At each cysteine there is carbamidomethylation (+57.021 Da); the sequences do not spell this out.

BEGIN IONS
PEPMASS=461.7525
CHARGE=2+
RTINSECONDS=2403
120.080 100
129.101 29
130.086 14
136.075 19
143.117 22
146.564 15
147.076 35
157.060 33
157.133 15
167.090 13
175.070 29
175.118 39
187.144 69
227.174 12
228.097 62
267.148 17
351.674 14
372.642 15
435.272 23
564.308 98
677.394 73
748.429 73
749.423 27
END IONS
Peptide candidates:
  SSAIEFLR (0.99)
Mods: none; Precursor mass error: -1.7 ppm; Species: Caenorhabditis elegans; Precursor neutral mass: 921.490 Da
Explained peaks:
* 120.080 = immonium F
* 147.076 = a2
* 157.060 = b2-H2O
* 175.070 = b2
* 175.118 = y1
* 228.097 = b3-H2O
* 435.272 = y3
* 564.308 = y4
* 677.394 = y5
* 748.429 = y6

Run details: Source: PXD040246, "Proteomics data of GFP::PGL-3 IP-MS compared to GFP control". organism=Caenorhabditis elegans. Recorded for this sample: material: embryos; treatment: heat stress (26 °C); extract: GFP-Trap immunoprecipitation. The protease used was trypsin. Instrument and fragmentation method: Orbitrap Exploris 480, HCD.